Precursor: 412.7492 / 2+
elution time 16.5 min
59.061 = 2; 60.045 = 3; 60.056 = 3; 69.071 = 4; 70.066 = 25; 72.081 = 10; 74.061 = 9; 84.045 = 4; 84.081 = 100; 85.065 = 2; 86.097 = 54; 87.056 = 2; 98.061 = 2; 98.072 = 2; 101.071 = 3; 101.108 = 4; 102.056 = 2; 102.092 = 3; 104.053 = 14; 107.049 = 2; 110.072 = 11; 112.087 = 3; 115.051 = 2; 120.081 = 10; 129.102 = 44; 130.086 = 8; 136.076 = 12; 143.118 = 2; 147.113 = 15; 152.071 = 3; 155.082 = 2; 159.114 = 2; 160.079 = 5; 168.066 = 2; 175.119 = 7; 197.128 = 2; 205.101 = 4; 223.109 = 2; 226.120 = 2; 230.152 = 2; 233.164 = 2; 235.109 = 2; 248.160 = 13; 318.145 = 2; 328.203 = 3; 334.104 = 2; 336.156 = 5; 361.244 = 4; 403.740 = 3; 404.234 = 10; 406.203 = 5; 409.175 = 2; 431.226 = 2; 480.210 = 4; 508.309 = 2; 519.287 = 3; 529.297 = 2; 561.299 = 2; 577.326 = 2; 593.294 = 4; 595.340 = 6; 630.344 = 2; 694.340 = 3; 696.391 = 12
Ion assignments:
y1	147.113
y2	248.160
y3	361.244
y4	508.309
y5	595.340
y6	696.391
b2	230.152
b5	577.326
y1-H2O	129.102
y1-NH3	130.086
a1	101.108
precursor-H2O(2+)	403.740
precursor-NH3(2+)	404.234
int. TSF-H2O	318.145
int. TSF	336.156
imm. S	60.045
imm. T	74.061
imm. K-NH3	84.081
imm. L/I	86.097
imm. F	120.081
Shortlist: {"KTSFLTK": 0.99}
Mods: none
Formula: C38H65N9O11
Matched intensity: 63%
Cleavages seen: 6 of 6
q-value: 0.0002
Source protein: Cupin domain protein (ANACAC_02820, B0MH58)
Protein positions: 25-31
Organism: Anaerostipes caccae
Precursor neutral mass: 823.484 Da
Probable second peptide in the scan: MTLAM[+15.9949]DK (2+, m/z 413.20): y3 409.175, y4 480.210, y5 593.294, y6 694.340

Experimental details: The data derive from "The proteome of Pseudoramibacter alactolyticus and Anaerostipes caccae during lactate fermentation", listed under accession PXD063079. Organisms in this study: Anaerostipes caccae and Pseudoramibacter alactolyticus. Protease for the digest: trypsin. Instrument used: Q Exactive. Fragmentation used: HCD.